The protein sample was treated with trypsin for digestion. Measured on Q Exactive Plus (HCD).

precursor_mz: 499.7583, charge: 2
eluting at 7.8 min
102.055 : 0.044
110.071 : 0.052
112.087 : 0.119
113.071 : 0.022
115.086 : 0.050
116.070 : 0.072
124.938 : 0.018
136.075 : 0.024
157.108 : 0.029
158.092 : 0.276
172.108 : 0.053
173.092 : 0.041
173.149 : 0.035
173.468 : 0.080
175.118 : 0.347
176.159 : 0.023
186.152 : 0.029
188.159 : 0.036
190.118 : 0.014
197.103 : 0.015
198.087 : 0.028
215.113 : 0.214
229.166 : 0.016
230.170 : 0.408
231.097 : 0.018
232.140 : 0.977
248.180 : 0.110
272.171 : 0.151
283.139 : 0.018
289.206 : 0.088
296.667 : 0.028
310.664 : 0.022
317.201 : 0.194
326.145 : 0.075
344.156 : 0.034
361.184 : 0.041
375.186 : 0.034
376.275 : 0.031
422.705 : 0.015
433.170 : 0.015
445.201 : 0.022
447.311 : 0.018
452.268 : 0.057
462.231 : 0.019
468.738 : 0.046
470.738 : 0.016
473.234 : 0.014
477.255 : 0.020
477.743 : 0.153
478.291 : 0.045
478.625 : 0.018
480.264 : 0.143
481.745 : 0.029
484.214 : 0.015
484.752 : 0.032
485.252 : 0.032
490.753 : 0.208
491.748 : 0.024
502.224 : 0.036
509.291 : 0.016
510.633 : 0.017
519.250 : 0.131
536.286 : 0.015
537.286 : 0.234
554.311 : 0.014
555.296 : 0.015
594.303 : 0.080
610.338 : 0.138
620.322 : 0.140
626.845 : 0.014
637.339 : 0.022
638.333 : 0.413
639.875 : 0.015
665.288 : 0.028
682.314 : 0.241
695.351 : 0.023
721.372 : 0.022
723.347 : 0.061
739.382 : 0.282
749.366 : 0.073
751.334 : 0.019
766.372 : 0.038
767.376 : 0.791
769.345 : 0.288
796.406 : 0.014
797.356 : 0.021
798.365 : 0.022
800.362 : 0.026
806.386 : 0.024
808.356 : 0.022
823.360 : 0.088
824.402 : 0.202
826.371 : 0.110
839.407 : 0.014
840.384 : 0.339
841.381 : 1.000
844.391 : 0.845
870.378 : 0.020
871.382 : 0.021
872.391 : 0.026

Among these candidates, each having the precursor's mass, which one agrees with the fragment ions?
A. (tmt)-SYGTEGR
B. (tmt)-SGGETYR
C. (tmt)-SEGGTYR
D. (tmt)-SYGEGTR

Choice A, (tmt)-SYGTEGR.

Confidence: 0.99
Peak annotations: 102.055 Imm-E; 112.087 Imm-R-NH3; 136.075 Imm-Y; 157.108 y1-H2O; 158.092 y1-NH3; 175.118 y1; 215.113 y2-NH3; 230.170 intact tag; 231.097 int TE; 232.140 y2; 289.206 a1; 317.201 b1; 344.156 y3-NH3; 361.184 y3; 445.201 y4-NH3; 452.268 a2; 462.231 y4; 480.264 b2; 490.753 p-H2O 2+; 502.224 y5-NH3; 509.291 a3; 519.250 y5; 537.286 b3; 610.338 a4; 620.322 b4-H2O; 638.333 b4; 665.288 y6-NH3; 682.314 y6; 739.382 a5; 749.366 b5-H2O; 767.376 b5; 796.406 a6; 806.386 b6-H2O; 824.402 b6